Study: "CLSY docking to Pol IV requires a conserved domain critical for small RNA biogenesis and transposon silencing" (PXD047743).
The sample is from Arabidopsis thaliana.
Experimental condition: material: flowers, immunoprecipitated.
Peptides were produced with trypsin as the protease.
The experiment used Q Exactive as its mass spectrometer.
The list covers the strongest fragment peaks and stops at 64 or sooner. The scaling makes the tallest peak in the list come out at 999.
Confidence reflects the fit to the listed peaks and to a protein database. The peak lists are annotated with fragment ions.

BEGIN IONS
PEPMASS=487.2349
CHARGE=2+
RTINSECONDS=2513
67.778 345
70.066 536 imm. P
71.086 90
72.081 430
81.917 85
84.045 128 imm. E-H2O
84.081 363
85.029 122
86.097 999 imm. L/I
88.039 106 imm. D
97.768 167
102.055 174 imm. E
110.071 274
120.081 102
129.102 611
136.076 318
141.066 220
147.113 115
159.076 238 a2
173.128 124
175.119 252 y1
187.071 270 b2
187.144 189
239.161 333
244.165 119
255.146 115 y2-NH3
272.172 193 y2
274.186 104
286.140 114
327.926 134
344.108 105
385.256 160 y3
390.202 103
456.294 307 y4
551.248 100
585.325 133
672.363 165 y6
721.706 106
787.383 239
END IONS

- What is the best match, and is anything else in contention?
  ADDSEALPR (99%)

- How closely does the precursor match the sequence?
  Calculated m/z 487.2329 implies an error of +4.1 ppm.

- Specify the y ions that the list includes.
  y1, y2, y3, y4 and y6.

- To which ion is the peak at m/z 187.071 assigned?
  m/z 187.071 is due to b2, that is, the first 2 residues (AD), charge 1+.

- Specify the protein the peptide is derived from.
  Protein ACCUMULATION AND REPLICATION OF CHLOROPLASTS 6, chloroplastic (ARC6, Q9FIG9), residues 665 to 673; the same sequence is also encoded elsewhere (other genes: 3).